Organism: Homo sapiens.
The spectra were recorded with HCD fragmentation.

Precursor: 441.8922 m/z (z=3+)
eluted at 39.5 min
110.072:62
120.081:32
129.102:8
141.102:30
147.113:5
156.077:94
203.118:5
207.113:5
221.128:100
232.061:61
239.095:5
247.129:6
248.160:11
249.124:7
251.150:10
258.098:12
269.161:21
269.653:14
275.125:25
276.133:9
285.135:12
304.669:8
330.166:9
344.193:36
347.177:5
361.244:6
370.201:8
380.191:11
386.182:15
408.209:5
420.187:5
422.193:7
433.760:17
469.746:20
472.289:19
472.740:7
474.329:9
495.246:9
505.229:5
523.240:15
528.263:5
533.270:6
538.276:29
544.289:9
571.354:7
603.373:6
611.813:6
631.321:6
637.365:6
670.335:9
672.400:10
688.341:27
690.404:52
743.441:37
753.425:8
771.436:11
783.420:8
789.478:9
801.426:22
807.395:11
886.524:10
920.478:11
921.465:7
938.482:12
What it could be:
1. TFHHLGSFQIH (prob. 99%)
Modified residues: none
Molecular formula: C62H86N18O15
Calculated mass: 1322.6520 Da
Error: +2.1 ppm
Protein: Zinc finger protein 563 (ZNF563, Q8TA94)
Location: 317-327
Species: Homo sapiens
Order taken from the database: F8-Q9
Marked peaks:
y1 156.077
y2 269.161
y4 544.289
y5 631.321
y6 688.341
y7 801.426
y8 938.482
y8^2+ 469.746
y9^2+ 538.276
y10^2+ 611.813
y10^3+ 408.209
b2 249.124
b3 386.182
b4 523.240
b6^2+ 347.177
y2-H2O 251.150
y3-NH3 380.191
y6-H2O 670.335
y7-H2O 783.420
y8-H2O 920.478
y8-NH3 921.465
b4-H2O 505.229
a2 221.128
a4 495.246
HH-CO internal 247.129
HH internal 275.125
FQ internal 276.133
FH internal 285.135
GSFQ internal 420.187
FHH internal 422.193
imm(H) 110.072
imm(F) 120.081